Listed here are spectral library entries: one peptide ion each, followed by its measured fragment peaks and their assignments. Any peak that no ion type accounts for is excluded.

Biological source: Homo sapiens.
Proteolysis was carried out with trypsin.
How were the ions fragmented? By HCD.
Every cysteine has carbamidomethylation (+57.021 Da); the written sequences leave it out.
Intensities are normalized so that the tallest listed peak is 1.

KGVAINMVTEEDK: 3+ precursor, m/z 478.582
102.0554(0.237) = imm(E)
104.0532(0.603) = imm(M)
129.1023(0.792) = y1-H2O
130.0864(0.351) = y1-NH3
143.1178(0.051) = internal VA-CO
147.1128(0.489) = y1
171.1129(0.067) = internal VA
201.1238(0.045) = internal VT
203.1020(0.248) = internal TE-CO
213.0871(0.153) = internal TE-H2O
226.1546(0.049) = b5-H2O²⁺
228.1342(0.150) = internal IN
231.0972(0.444) = internal TE
244.1285(0.061) = y2-H2O
245.0764(0.063) = internal ED
262.1402(0.508) = y2
285.1909(0.099) = b3
299.1718(0.049) = internal AIN
356.2298(0.339) = b4
360.1422(0.051) = internal TEE
373.1704(0.427) = y3-H2O
391.1821(0.266) = y3
441.3173(0.055) = a5
469.3141(0.328) = b5
475.1653(0.067) = internal TEED
502.2141(0.166) = y4-H2O
520.2266(0.118) = y4
566.3310(0.372) = b6-NH3
583.3568(0.499) = b6
621.2720(1.000) = y5
697.3706(0.066) = b7-NH3
714.3951(0.358) = b7
720.3376(0.256) = y6
851.3708(0.056) = y7
Posterior probability: 0.99

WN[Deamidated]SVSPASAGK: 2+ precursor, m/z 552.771
129.1022(0.634) = y1-H2O
130.0861(0.322) = y1-NH3
141.1022(0.103) = internal PA-CO
147.1126(0.656) = y1
159.0914(1.000) = imm(W)
169.0972(0.099) = internal PA
204.1340(0.264) = y2
258.1453(0.100) = y3-NH3
275.1705(0.156) = y3
285.0865(0.540) = b2-NH3
302.1125(0.297) = b2
362.2034(0.211) = y4
371.1321(0.133) = b3-H2O
389.1436(0.148) = b3
530.2937(0.656) = y6
617.3246(0.775) = y7
716.3983(0.207) = y8
803.4235(0.651) = y9
918.4517(0.400) = y10
Posterior probability: 0.99

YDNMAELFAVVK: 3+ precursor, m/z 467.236
102.0553(0.400) = imm(E)
104.0532(0.134) = imm(M)
120.0810(1.000) = imm(F)
129.1024(0.418) = y1-H2O
130.0863(0.238) = y1-NH3
136.0757(0.291) = imm(Y)
143.1173(0.088) = internal AV-CO
147.1127(0.484) = y1
171.1124(0.110) = internal AV
173.0915(0.040) = internal AE-CO
191.1169(0.081) = internal FA-CO
201.0866(0.126) = internal AE
215.1397(0.197) = internal EL-CO
219.1127(0.230) = internal FA
230.0763(0.090) = internal DN
233.1640(0.102) = internal LF-CO
243.1335(0.165) = internal EL
246.0907(0.046) = internal NM
246.1812(0.509) = y2
261.1581(0.099) = internal LF
279.0989(0.181) = b2
282.1801(0.076) = y5²⁺
314.1718(0.041) = internal AEL
318.1805(0.244) = internal FAV
332.1964(0.119) = internal LFA
345.2491(0.202) = y3
361.1149(0.075) = internal DNM
393.1399(0.635) = b3
416.2869(0.449) = y4
431.2648(0.087) = internal LFAV
432.1527(0.083) = internal DNMA
496.1868(0.040) = a4
524.1789(0.186) = b4
563.3549(0.690) = y5
595.2161(0.108) = b5
676.4434(0.339) = y6
707.2299(0.122) = b6-NH3
724.2570(0.094) = b6
787.4684(0.077) = y7-H2O
805.4833(0.137) = y7
820.3086(0.046) = b7-NH3
876.5095(0.039) = y8
Posterior probability: 0.99

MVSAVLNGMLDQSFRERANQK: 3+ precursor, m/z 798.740
171.1134(0.062) = internal AV
203.1213(0.495) = a2
231.1162(0.203) = b2
258.1452(0.097) = y2-NH3
300.1386(0.067) = b3-H2O
318.1482(0.065) = b3
371.1756(0.134) = b4-H2O
389.1823(0.105) = b4
632.3327(0.237) = y10²⁺
746.3915(0.075) = y12²⁺
840.4174(0.230) = y14²⁺
888.9318(0.063) = y15-NH3²⁺
889.4283(0.084) = y15-NH3²⁺ 13C
889.9346(0.112) = b16²⁺
897.4396(0.348) = y15²⁺
945.4712(0.103) = y16-NH3²⁺
953.9820(0.592) = y16²⁺
954.4818(0.783) = y16²⁺ 13C
1039.0299(0.167) = y18²⁺
1039.5347(0.250) = y18²⁺ 13C
1074.0413(0.177) = y19-NH3²⁺
1082.5522(1.000) = y19²⁺
1132.0936(0.100) = y20²⁺
Posterior probability: 0.99

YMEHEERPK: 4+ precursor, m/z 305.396
102.0556(0.043) = imm(E)
104.0535(0.180) = imm(M)
110.0719(0.363) = imm(H)
112.0875(0.046) = imm(R-NH3)
129.1026(0.142) = y1-H2O
130.0867(0.063) = y1-NH3
136.0760(1.000) = imm(Y)
147.1132(0.094) = y1
244.1658(0.050) = y2
249.0987(0.185) = internal EH-H2O
265.8090(0.039) = y6³⁺
267.1092(0.078) = internal EH
320.6746(0.038) = y5-H2O²⁺
383.2387(0.050) = y3-NH3
398.2095(0.167) = y6²⁺
400.2670(0.035) = y3
453.7254(0.142) = y7-H2O²⁺
462.7314(0.052) = y7²⁺
529.3098(0.066) = y4
640.3421(0.049) = y5-H2O
658.3530(0.223) = y5
Posterior probability: 0.99

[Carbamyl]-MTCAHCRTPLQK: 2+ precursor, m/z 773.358
110.0717(0.082) = imm(H)
129.1026(0.211) = y1-H2O
130.0867(0.065) = y1-NH3
147.1131(0.093) = y1
175.0538(0.077) = b1
257.1606(0.556) = y2-H2O
258.1443(0.879) = y2-NH3
275.1711(1.000) = y2
339.2034(0.100) = internal PLQ
485.3087(0.321) = y4
555.7933(0.069) = y9²⁺
635.8091(0.275) = y10²⁺
686.3318(0.297) = y11²⁺
686.8306(0.333) = y11²⁺ 13C
700.3030(0.120) = b11²⁺
742.4606(0.112) = y6
764.3500(0.090) = p-H2O²⁺
764.8494(0.610) = p-NH3²⁺
902.4879(0.397) = y7
1039.5437(0.269) = y8
1044.3834(0.098) = b8-NH3
1061.4169(0.196) = b8
1110.5946(0.182) = y9
1243.5520(0.086) = a10
1270.6295(0.078) = y10
1271.5587(0.243) = b10
Posterior probability: 0.99